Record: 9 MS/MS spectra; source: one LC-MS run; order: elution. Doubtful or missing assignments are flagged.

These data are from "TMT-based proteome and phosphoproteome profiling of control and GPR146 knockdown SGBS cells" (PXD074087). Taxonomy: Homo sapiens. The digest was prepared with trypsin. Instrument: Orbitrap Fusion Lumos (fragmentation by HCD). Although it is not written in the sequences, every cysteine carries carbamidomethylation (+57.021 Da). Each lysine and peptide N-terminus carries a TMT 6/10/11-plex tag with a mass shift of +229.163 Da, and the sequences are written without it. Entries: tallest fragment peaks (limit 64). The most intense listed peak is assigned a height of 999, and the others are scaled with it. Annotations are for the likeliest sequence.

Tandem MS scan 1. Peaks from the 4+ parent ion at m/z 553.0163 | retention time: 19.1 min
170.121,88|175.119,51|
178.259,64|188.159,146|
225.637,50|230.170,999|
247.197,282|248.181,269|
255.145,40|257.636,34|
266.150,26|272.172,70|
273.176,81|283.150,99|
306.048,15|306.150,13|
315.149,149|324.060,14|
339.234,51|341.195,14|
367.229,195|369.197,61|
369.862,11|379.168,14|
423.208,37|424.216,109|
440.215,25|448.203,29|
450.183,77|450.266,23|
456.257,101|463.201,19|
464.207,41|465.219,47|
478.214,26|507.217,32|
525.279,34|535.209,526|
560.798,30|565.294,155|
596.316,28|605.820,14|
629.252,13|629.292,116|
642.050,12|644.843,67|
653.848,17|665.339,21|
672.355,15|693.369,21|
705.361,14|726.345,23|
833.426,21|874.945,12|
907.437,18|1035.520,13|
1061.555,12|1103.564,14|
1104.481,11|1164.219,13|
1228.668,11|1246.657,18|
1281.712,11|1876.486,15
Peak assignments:
  175.119 y1
  230.170 intact tag
  255.145 y2-NH3
  257.636 b2^2
  266.150 int(PPA)
  272.172 y2
  315.149 b3^2
  339.234 a1
  341.195 y3-H2O
  367.229 b1
  440.215 int(PVQD)
  450.266 b2-CH4SO
  456.257 y4
  525.279 y5-H3PO4
  560.798 y10-H3PO4^2
  565.294 b3-CH4SO
  596.316 y11-H3PO4^2
  629.292 b3
  644.843 y12-H3PO4^2
  693.369 y13-H3PO4^2
  726.345 b4
  1104.481 y9-NH3
Candidate peptides:
- HM[Oxidation]DPPPAPVQDRS[Phospho]PSPR (0.95)

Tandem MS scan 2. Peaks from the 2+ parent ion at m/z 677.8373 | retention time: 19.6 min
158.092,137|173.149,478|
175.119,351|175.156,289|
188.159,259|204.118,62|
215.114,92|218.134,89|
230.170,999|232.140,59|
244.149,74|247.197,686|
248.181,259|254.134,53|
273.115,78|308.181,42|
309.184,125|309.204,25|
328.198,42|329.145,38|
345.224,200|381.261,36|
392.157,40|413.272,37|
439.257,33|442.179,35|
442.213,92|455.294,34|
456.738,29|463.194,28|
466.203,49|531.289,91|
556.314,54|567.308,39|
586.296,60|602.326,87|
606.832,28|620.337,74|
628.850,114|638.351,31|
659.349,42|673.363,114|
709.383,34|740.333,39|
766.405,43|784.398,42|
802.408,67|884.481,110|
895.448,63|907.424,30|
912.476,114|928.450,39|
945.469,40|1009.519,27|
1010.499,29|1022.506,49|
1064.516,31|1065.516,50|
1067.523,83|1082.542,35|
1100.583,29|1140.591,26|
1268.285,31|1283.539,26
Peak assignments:
  158.092 y1-NH3
  175.119 y1
  215.114 y2-NH3
  230.170 intact tag
  232.140 y2
  328.198 y3-NH3
  329.145 int(EAAG)
  345.224 y3
  455.294 b2-H3PO4
  456.738 b7-H3PO4^2
  531.289 y5
  602.326 y6
  628.850 p-H3PO4^2
  673.363 y7
  784.398 y8-H2O
  802.408 y8
  912.476 b7-H3PO4
Candidate peptides:
- S[Phospho]REAAGELGR (0.99)

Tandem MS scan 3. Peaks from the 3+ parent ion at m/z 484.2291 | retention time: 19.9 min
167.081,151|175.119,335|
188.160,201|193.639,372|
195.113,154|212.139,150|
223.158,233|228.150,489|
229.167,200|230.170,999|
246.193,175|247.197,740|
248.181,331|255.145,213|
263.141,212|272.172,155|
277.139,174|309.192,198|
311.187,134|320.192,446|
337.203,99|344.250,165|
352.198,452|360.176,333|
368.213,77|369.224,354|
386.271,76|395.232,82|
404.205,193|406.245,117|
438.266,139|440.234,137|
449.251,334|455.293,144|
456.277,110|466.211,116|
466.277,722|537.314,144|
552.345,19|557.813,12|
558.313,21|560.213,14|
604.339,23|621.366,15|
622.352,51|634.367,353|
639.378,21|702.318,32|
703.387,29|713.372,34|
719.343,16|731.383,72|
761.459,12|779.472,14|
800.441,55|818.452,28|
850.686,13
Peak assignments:
  175.119 y1
  193.639 b1^2
  195.113 int(PP)
  228.150 b2-H3PO4^2
  230.170 intact tag
  255.145 y2-NH3
  272.172 y2
  277.139 b2^2
  352.198 y3-NH3
  360.176 b4-H3PO4^2
  369.224 y3
  386.271 b1
  449.251 y4-NH3
  455.293 b2-H3PO4
  466.277 y4
  537.314 y5
  552.345 b3-H3PO4
  634.367 y6
  703.387 y7-H3PO4
  719.343 b4-H3PO4
  800.441 y8-H3PO4
Candidate peptides:
- RS[Phospho]PS[Phospho]PAPPPR (0.90)

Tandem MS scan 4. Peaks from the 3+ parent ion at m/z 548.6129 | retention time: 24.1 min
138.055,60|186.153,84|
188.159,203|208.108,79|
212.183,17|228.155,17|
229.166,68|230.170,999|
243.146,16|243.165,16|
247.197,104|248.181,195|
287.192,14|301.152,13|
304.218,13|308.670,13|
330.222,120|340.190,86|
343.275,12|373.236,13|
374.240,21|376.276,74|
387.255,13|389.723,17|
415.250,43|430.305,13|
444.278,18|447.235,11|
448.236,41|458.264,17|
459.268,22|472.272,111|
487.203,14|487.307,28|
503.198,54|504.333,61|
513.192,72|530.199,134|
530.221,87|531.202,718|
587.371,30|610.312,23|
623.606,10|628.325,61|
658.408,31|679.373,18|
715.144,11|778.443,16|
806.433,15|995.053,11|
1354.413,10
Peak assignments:
  230.170 intact tag
  287.192 b1
  376.276 y1
  387.255 a2
  415.250 b2
  444.278 a3
  472.272 b3
  487.307 y2-NH3
  504.333 y2
  587.371 y3-CH4SO
  628.325 b5-H3PO4
  658.408 y4-CH4SO
Candidate peptides:
- GQGSS[Phospho]PVAM[Oxidation]QK (0.80)
- GQGS[Phospho]SPVAM[Oxidation]QK (0.10)

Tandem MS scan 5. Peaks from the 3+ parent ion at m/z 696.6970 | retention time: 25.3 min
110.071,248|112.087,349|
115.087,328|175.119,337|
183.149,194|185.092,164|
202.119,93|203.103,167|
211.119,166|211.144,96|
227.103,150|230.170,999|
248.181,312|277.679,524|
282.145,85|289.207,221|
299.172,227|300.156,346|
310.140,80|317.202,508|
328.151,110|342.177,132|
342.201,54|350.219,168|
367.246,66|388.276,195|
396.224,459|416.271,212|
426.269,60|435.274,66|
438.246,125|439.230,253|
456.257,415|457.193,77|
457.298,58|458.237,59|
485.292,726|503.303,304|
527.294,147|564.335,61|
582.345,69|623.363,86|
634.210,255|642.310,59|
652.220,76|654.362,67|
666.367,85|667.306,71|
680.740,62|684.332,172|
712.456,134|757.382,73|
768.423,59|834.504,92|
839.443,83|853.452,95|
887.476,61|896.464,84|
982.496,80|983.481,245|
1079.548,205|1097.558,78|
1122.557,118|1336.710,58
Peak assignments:
  112.087 imm. R-NH3
  175.119 y1
  230.170 intact tag
  282.145 int(PPS)
  289.207 a1
  310.140 int(PET-H2O)
  317.202 b1
  328.151 int(PET)
  342.177 y3-NH3
  342.201 y6^2
  367.246 int(PLR)
  388.276 a2
  416.271 b2
  426.269 b6-H3PO4^2
  438.246 y4-H2O
  439.230 y4-NH3
  456.257 y4
  457.193 int(PETE)
  458.237 int(TEAR)
  485.292 b3-H3PO4
  582.345 b4-H3PO4
  654.362 b10-H3PO4^2
  666.367 y6-NH3
  684.332 int(PETEAR)
  896.464 y8-NH3
  1122.557 y10-NH3
Candidate peptides:
- SVS[Phospho]PLRPETEARPPSR (0.95)

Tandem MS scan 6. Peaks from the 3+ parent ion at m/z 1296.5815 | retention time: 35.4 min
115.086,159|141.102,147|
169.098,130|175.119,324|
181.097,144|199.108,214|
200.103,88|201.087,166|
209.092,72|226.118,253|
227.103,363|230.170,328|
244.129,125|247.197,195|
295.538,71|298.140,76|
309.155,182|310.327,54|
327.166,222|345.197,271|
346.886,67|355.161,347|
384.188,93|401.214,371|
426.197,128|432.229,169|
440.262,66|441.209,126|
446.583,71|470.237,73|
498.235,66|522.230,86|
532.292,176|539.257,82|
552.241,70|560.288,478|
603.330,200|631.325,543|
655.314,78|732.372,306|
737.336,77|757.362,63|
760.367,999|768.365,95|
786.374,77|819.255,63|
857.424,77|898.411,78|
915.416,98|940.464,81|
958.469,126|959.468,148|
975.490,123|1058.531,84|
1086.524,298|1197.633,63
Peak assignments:
  141.102 int(AP-CO)
  169.098 int(AP)
  175.119 y1
  181.097 int(PT-H2O)
  199.108 int(PT)
  200.103 int(QA)
  201.087 int(AE)
  209.092 int(EP-H2O)
  226.118 int(QP)
  227.103 int(EP)
  230.170 intact tag
  298.140 int(AEP)
  309.155 int(PTQ-H2O)
  327.166 int(PTQ)
  345.197 b1
  355.161 int(QPE)
  384.188 y3-NH3
  401.214 y3
  426.197 int(QAEP)
  432.229 b2
  441.209 int(PQTN)
  470.237 y4-H3PO4
  532.292 a3
  560.288 b3
  603.330 a4
  631.325 b4
  732.372 a5
  760.367 b5
  786.374 y8-H3PO4
  857.424 b6
  915.416 y9-H3PO4
  940.464 b7-H2O
  958.469 b7
  959.468 b7+i
  1058.531 a8
  1086.524 b8
Candidate peptides:
- DSQAEPTQPEQAAEAPAEGGPQTNQLETGASS[Phospho]PER (0.85)

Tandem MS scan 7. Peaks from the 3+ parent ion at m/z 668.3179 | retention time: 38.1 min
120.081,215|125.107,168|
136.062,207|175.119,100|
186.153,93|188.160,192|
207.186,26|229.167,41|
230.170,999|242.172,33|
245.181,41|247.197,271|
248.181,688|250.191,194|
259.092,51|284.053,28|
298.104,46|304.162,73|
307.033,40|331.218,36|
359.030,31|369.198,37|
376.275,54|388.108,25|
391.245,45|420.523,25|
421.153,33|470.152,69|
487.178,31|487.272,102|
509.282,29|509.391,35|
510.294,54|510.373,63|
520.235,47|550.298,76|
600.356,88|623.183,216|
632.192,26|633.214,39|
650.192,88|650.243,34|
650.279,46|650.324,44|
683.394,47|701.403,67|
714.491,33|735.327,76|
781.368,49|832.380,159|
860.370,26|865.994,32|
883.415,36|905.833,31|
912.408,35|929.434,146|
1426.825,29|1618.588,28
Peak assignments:
  120.081 imm. F
  175.119 y1
  230.170 intact tag
  304.162 y2
  331.218 b1
  487.272 b3-H3PO4
  520.235 y4
  600.356 b4-H3PO4
  701.403 b5-H3PO4
  735.327 y6
  781.368 b5-H2O
  832.380 y7
  912.408 y8-NH3
  929.434 y8
Candidate peptides:
- TSS[Phospho]LTQFPPSQSEER (0.50)
- TS[Phospho]SLTQFPPSQSEER (0.45)

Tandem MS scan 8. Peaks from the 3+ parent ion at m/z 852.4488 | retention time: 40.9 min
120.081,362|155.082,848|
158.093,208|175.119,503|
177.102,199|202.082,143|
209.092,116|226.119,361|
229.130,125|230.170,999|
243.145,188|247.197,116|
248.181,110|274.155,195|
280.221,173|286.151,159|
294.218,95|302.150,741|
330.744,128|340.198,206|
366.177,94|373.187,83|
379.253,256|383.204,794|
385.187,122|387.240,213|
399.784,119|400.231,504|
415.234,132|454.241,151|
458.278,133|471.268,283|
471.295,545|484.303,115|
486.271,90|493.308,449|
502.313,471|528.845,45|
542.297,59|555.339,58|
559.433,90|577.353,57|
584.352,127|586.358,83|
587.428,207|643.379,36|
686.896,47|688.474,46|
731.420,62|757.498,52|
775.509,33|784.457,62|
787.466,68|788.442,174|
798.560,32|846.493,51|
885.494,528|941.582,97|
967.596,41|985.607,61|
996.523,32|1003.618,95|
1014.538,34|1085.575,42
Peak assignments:
  120.081 imm. F
  155.082 int(PG)
  158.093 y1-NH3
  175.119 y1
  202.082 int(SN)
  226.119 int(APG)
  229.130 y2-NH3
  230.170 intact tag
  286.151 y3-NH3
  294.218 b1^2
  302.150 int(PGF)
  379.253 b3-H3PO4^2
  383.204 y4-NH3
  400.231 y4
  415.234 int(PGFL)
  454.241 y5-NH3
  471.268 y5
  486.271 int(PGFLA)
  493.308 b5-H3PO4^2
  542.297 b5^2
  559.433 a1
  584.352 y6
  586.358 b7-H3PO4^2
  587.428 b1
  643.379 b8-H3PO4^2
  686.896 b9-H3PO4^2
  688.474 b2
  731.420 y7
  757.498 b3-H3PO4
  788.442 y8
  885.494 y9
  985.607 b5-H3PO4
  996.523 y10-H2O
  1014.538 y10
  1085.575 y11
Candidate peptides:
- KTS[Phospho]LDVSNSAEPGFLAPGAR (0.80)
- KTSLDVS[Phospho]NSAEPGFLAPGAR (0.20)

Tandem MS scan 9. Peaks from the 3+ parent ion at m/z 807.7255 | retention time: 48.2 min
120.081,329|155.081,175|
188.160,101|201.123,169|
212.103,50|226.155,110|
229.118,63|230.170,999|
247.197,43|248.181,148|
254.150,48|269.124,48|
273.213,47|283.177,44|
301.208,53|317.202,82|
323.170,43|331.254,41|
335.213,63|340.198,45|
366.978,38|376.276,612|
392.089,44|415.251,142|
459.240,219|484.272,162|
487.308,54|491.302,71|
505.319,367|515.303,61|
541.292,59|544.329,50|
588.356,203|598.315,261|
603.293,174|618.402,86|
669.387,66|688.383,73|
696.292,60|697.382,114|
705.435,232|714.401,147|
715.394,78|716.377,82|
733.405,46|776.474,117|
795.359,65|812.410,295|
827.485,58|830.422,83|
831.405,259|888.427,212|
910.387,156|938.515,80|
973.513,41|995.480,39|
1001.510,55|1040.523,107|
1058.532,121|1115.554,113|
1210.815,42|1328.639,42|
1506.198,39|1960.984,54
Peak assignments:
  120.081 imm. F
  201.123 int(SI)
  229.118 int(DL)
  230.170 intact tag
  273.213 a1
  301.208 b1
  376.276 y1
  415.251 b2
  484.272 b3-H3PO4
  487.308 y2-H2O
  505.319 y2
  541.292 b4-H3PO4
  598.315 b5-H3PO4
  618.402 y3
  696.292 b5
  697.382 b6-H3PO4
  705.435 y4
  776.474 y5
  795.359 b6
  812.410 b7-H3PO4
  910.387 b7
  1040.523 b9-H3PO4
Candidate peptides:
- ANS[Phospho]GGVDLDSSGEFASIEK (0.99)